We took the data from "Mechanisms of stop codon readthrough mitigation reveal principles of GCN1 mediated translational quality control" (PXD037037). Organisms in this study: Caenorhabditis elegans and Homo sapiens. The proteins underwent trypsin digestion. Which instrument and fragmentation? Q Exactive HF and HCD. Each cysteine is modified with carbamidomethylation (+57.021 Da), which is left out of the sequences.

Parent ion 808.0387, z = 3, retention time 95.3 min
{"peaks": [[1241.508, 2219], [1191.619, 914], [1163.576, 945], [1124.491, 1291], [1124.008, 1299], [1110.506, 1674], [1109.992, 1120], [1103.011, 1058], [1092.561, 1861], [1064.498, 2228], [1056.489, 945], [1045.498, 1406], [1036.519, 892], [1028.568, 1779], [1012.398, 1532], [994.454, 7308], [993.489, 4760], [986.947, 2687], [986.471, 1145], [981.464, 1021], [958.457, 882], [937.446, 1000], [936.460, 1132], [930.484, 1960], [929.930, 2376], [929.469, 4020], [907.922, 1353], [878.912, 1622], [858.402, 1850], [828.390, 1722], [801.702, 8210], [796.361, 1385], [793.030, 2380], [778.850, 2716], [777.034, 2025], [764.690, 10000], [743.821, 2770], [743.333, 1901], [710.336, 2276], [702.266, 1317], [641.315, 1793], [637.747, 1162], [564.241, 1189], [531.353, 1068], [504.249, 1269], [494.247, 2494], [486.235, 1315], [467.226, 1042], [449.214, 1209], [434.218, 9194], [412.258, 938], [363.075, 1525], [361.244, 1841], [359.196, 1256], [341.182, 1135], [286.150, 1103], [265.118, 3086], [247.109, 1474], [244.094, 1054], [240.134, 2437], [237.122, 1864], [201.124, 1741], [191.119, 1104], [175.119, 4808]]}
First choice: EYRDTTVAGAVTQ[Deamidated]CYRDMGAR at M+1 - 0.65
Precursor neutral mass: 2421.094 Da (M+1 peak)
Annotation:
y1	175.12
TV internal	201.12
a2	265.12
y3-17	286.15
y4	434.22
b3	449.21
b4	564.24
y19(3+)	710.34
y13(2+)	743.33
y20(3+)	764.69
y14(2+)	778.85
parent-18(3+)	801.70
y15(2+)	828.39
y16(2+)	878.91
b8	936.46
y18(2+)	986.95
b17(2+)	994.45
y19-17(2+)	1056.49
b10	1064.50
b20(2+)	1124.01
b11	1163.58
y10-17	1241.51